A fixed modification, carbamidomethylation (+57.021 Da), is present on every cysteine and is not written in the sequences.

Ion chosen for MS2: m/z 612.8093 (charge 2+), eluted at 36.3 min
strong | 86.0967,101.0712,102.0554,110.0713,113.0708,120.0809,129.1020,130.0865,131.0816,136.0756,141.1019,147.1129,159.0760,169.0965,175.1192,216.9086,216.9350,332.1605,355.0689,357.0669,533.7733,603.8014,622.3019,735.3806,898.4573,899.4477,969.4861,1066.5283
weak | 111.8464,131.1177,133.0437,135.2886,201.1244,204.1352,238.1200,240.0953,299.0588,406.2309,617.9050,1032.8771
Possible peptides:
* ASPAYIESTTGK	99%
PTMs: none
Monoisotopic mass: 1223.6034 Da
Error: +0.5 ppm
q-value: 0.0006
Measured neutral mass: 1223.604 Da
Matched peaks: 86.0967 [Imm-L/I], 102.0554 [Imm-E], 129.1020 [y1-H2O], 130.0865 [y1-NH3], 131.0816 [a2], 136.0756 [Imm-Y], 141.1019 [PA-CO internal], 147.1129 [y1], 159.0760 [b2], 169.0965 [PA internal], 204.1352 [y2], 238.1200 [b3-H2O], 332.1605 [PAY internal], 406.2309 [y4], 533.7733 [y10²⁺], 603.8014 [parent-H2O²⁺], 622.3019 [y6], 735.3806 [y7], 898.4573 [y8], 969.4861 [y9], 1066.5283 [y10]

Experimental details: The enzyme used for digestion was trypsin. MS instrument: Q Exactive HF-X | fragmentation: HCD.